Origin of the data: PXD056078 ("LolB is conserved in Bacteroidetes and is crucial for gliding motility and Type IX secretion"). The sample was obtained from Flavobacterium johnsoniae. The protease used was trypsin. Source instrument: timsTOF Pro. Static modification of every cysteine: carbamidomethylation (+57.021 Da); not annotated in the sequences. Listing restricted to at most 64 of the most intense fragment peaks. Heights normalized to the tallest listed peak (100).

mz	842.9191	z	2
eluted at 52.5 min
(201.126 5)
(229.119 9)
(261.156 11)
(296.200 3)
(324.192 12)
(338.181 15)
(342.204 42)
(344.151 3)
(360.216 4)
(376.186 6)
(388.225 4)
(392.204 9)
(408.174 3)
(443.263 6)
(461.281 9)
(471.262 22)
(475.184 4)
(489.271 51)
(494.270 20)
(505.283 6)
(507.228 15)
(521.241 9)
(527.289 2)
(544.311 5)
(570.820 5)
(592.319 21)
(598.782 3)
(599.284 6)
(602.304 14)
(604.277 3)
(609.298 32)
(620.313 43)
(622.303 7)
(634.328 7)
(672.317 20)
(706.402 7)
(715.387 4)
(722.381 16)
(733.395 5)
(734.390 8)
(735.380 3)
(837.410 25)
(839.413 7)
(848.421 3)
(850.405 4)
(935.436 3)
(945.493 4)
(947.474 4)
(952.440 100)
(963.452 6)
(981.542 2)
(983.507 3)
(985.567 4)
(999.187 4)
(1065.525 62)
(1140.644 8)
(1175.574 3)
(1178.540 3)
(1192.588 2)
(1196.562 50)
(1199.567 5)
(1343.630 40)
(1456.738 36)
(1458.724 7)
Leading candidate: EVIFMIDDIDGVYR, probability 0.99
Modifications: none; Explained intensity: 79%; From protein: Transcriptional regulator (BKM63_18305, A0A1B2U4Y1); Residues whose order the peaks leave open: E1-V2, G11-V12, Y13-R14
Peak labels: 201.126 is a2, 229.119 is b2, 324.192 is b3-18, 338.181 is y2, 342.204 is b3, 471.262 is b4-18, 475.184 is int MIDD, 489.271 is b4, 494.270 is y4, 505.283 is int IFMI, 507.228 is int FMID, 592.319 is a5, 598.782 is y10(2+), 602.304 is b5-18, 609.298 is y5, 620.313 is b5, 672.317 is y11(2+), 715.387 is b6-18, 722.381 is y6, 733.395 is b6, 837.410 is y7, 848.421 is b7, 952.440 is y8, 963.452 is b8, 1065.525 is y9, 1178.540 is y10-18, 1196.562 is y10, 1343.630 is y11, 1456.738 is y12